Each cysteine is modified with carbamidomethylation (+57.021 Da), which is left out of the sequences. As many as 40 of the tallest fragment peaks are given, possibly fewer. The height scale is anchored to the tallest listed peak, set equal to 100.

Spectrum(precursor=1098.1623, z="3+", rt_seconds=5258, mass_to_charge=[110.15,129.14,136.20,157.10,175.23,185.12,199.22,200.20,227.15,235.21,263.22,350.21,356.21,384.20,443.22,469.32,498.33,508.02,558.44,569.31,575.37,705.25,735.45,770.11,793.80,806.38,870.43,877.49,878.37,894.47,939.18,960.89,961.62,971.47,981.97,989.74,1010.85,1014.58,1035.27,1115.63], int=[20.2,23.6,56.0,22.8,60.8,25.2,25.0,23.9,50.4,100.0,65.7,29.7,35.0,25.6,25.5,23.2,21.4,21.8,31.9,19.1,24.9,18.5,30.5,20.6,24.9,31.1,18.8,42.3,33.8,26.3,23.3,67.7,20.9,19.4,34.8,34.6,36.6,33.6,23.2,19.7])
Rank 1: YVSPEEFDEM[+15.9949]KAEALAM[+15.9949]GFTHAACGPFVR
Assignment confidence: 0.90
Alternative assignments: -
Mods: oxidation on M10 and oxidation on M17
Molecular formula: C145H214N36O46S3
Error: -0.7 ppm
Matched intensity: 52%
Order not shown by the fragments: Y1-V2, P4-E6, F7-K11, A12-F19, G25-V28
Assignments:
| m/z | ion |
|---|---|
| 175.23 | y1 |
| 575.37 | y5 |
| 735.45 | y6 |
| 806.38 | y7 |
| 877.49 | y8 |
| 1014.58 | y9 |
| 508.02 | y9++ |
| 1115.63 | y10 |
| 961.62 | y18++ |
| 981.97 | y26+++ |
| 1010.85 | y27+++ |
| 263.22 | b2 |
| 350.21 | b3 |
| 705.25 | b6 |
| 157.10 | y1-H2O |
| 235.21 | a2 |
| 110.15 | immonium H |
| 136.20 | immonium Y |

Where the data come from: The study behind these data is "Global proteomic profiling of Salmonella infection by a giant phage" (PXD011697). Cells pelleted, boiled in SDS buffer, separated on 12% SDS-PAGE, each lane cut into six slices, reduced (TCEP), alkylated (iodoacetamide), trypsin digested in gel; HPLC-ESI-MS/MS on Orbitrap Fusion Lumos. Experimental condition: organism: Salmonella enterica serovar Typhimurium; material: cells; medium: M9CA medium with glucose. Proteins were cut into peptides with trypsin. The experiment used Orbitrap Fusion Lumos as its mass spectrometer. Expect fragment mass errors of up to 0.5 m/z.